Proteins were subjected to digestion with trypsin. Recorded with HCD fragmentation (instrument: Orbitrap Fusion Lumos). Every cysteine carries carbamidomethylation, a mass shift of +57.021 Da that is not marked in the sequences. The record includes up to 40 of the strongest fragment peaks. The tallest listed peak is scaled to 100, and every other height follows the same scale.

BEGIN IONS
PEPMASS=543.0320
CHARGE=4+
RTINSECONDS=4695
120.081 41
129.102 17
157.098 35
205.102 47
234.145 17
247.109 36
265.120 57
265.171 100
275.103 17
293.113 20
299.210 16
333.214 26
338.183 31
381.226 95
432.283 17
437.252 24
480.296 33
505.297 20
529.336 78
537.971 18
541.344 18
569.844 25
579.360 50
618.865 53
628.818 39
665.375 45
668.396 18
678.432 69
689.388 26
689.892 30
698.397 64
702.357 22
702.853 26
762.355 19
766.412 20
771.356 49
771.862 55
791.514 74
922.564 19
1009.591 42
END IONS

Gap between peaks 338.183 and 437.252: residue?
Measured gap 99.069 versus residue mass 99.068: a match to valine (V).

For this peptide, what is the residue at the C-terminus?
It is lysine (K).

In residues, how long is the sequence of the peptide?
It has 20 residues.

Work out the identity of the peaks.
m/z 120.081: F immonium
m/z 129.102: y1-H2O
m/z 234.145: y2
m/z 265.171: y5++
m/z 333.214: y3
m/z 338.183: b3
m/z 432.283: y4
m/z 437.252: b4
m/z 529.336: y5
m/z 628.818: y12++
m/z 668.396: y7-NH3
m/z 702.357: y13++
m/z 702.853: y13++ 13C
m/z 762.355: b14-H2O++
m/z 766.412: b7
m/z 771.356: b14++
m/z 771.862: b14++ 13C

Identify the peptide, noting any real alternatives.
SLHVLDTFDGHFDGVPVVSK
Match confidence: secure, 99%
Could also be: none close

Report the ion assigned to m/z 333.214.
m/z 333.214 is y3: the last 3 residues (VSK), charge 1+.

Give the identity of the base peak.
The identity of the m/z 265.171 peak is y5++: the last 5 residues (PVVSK), charge 2+.

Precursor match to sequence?
Theoretical m/z = 543.0298, thus error = +4.0 ppm.